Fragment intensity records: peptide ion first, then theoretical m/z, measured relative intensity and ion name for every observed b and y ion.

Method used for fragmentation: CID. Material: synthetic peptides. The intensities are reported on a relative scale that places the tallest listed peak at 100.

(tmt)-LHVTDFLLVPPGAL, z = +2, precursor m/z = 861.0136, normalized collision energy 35
343.25	1	b1
357.21	4	y4
454.27	75	y5
528.31	5	b7^2
553.33	3	y6
584.85	4	b8^2
634.38	5	b9^2
666.42	1	y7
682.91	1	b10^2
689.89	1	y13^2
759.95	3	b12^2
795.46	16	b5
1055.61	3	b7
1168.69	7	b8
1267.76	100	b9

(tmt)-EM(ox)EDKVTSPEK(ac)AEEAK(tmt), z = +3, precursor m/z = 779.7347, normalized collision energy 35
288.68	1	y3^2
353.20	3	y4^2
359.21	7	b1
376.28	72	y1
439.71	5	b5^2
447.31	52	y2
473.77	21	y6^2
489.24	11	b6^2
506.25	4	b2
538.30	6	y7^2
539.77	8	b7^2
576.36	59	y3
583.28	10	b8^2
586.82	100	y8^2
630.34	41	y9^2
631.81	7	b9^2
635.29	7	b3
680.86	16	y10^2
696.33	8	b10^2
705.40	86	y4
730.40	27	y11^2
750.32	28	b4
794.44	9	y12^2
816.90	43	b12^2
851.96	7	y13^2
878.41	6	b5
881.42	35	b13^2
945.95	27	b14^2
946.54	29	y6
977.48	19	b6
981.46	24	b15^2
990.00	6	y15^2
1075.58	6	y7
1078.53	12	b7
1165.56	32	b8
1172.64	34	y8
1259.67	14	y9
1360.72	7	y10
1391.66	6	b10
1459.78	2	y11

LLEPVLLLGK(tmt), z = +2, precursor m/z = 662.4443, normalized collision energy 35
227.18	4	b2
356.22	6	b3
376.28	22	y1
433.30	100	y2
453.27	1	b4
484.84	42	y7^2
546.38	38	y3
549.36	18	y8^2
552.34	10	b5
605.90	3	y9^2
659.47	1	y4
772.55	10	y5
778.51	29	b7
891.59	61	b8
948.61	17	b9
968.67	24	y7
1097.71	2	y8

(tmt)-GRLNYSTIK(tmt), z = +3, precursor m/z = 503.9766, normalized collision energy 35
222.15	4	b2^2
287.19	3	b1
335.71	6	b4^2
376.28	30	y1
417.25	5	b5^2
420.76	1	y5^2
443.29	3	b2
460.76	6	b6^2
489.36	46	y2
511.29	6	b7^2
567.83	5	b8^2
590.41	18	y3
670.42	5	b4
677.44	100	y4
840.50	2	y5
1021.56	1	b7
1134.65	2	b8

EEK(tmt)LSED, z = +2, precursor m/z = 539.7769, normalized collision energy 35
259.09	3	b2
263.09	8	y2
350.12	12	y3
365.22	6	b4^2
408.74	12	b5^2
410.73	10	y5^2
463.20	33	y4
473.26	100	b6^2
475.26	34	y6^2
616.35	25	b3
729.43	36	b4
816.47	23	b5
820.46	11	y5
949.50	3	y6

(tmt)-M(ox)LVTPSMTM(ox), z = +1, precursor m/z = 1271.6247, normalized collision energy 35
377.21	4	b1
398.14	4	y3
490.29	16	b2
582.23	25	y5
589.36	43	b3
683.27	11	y6
690.41	100	b4
782.34	3	y7
874.49	11	b6
895.43	6	y8
1005.53	25	b7
1106.58	89	b8

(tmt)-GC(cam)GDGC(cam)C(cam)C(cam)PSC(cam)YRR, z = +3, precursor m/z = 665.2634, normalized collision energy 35
327.66	1	y4^2
419.70	4	y6^2
447.22	3	b2
494.28	1	y3
499.72	4	y7^2
504.24	2	b3
579.73	3	y8^2
619.27	54	b4
654.31	3	y4
676.29	4	b5
688.26	100	y10^2
741.35	1	y5
745.77	2	y11^2
774.28	2	y12^2
836.32	5	b6
838.40	2	y6
854.30	2	y13^2
910.34	12	b13^2
996.35	3	b7
1156.38	6	b8

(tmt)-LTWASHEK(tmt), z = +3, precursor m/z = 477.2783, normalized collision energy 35
321.69	50	y3^2
343.25	3	b1
365.21	21	y4^2
376.28	61	y1
400.73	6	y5^2
444.30	6	b2
463.26	27	b6^2
493.77	1	y6^2
505.32	100	y2
527.78	28	b7^2
544.29	1	y7^2
630.38	15	b3
642.38	17	y3
701.42	36	b4
729.41	8	y4
788.45	44	b5

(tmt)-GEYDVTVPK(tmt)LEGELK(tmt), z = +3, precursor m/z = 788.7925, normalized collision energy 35
287.19	2	b1
376.28	28	y1
416.23	13	b2
489.36	20	y2
579.30	8	b3
618.40	4	y3
637.91	2	y7^2
675.42	38	y4
686.43	100	y8^2
694.32	87	b4
724.41	37	b9^2
735.97	16	y9^2
780.96	3	b10^2
793.39	12	b5
804.47	15	y5
836.03	96	y11^2
845.48	41	b11^2
873.99	5	b12^2
893.54	6	y12^2
894.44	38	b6
917.55	17	y6
938.51	34	b13^2
975.07	33	y13^2
993.51	38	b7
995.05	33	b14^2
1039.59	3	y14^2
1090.56	1	b8
1274.81	2	y7
1371.86	23	y8
1470.93	1	y9